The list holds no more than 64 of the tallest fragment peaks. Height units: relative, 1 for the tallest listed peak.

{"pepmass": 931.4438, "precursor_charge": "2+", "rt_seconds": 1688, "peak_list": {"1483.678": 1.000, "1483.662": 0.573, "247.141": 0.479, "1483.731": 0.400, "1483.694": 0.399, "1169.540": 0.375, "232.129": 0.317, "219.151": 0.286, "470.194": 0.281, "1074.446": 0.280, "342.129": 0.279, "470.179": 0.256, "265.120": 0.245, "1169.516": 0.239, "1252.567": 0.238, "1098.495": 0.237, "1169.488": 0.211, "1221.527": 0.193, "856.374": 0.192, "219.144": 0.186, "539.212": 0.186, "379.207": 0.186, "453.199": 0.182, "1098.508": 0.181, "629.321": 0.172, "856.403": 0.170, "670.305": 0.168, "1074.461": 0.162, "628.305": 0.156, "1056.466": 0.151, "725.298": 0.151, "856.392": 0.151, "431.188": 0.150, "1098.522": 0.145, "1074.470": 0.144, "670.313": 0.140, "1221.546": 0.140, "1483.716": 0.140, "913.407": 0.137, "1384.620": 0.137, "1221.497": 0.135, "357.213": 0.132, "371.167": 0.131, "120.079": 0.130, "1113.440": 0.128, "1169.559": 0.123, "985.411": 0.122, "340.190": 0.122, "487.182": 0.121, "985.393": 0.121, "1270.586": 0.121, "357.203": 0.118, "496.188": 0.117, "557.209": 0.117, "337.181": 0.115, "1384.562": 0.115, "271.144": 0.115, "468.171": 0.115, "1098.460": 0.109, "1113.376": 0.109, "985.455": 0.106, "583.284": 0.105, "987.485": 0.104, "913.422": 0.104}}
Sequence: IPEDQSWGGQATNVFVN
Estimated confidence: very strong, 98%
Other candidates: nothing close
Modifications: none | Calculated monoisotopic mass: 1860.8642 Da | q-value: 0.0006 | Observed mass: 1860.873 Da | Order taken from the database: I1-E3, D4-S6, G9-Q10, V16-N17
Matched peaks: y2 +VN = 232.129 | b3 +IPE = 340.190 | b6 +DQS = 670.305 | b7 +W = 856.392 | b8 +G = 913.407 | b10 +GQ = 1098.495 | b11 +A = 1169.516 | b12 +T = 1270.586 | b13 +N = 1384.620 | b14 +V = 1483.678 | b12-H2O = 1252.567 | int. PED = 342.129 | imm F = 120.079

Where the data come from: Organism of origin: Homo sapiens. The sample: run type: fraction series; strain: IHW09090; material: HLA-homozygous B lymphoblastoid cells; medium: RPMI with 15% fetal bovine serum and sodium pyruvate; extract: HLA-DQ-bound peptides (SPVL3 antibody affinity eluate); fraction: RP-HPLC fraction 22. The workflow contained no protease digestion step. Recorded on TripleTOF 5600.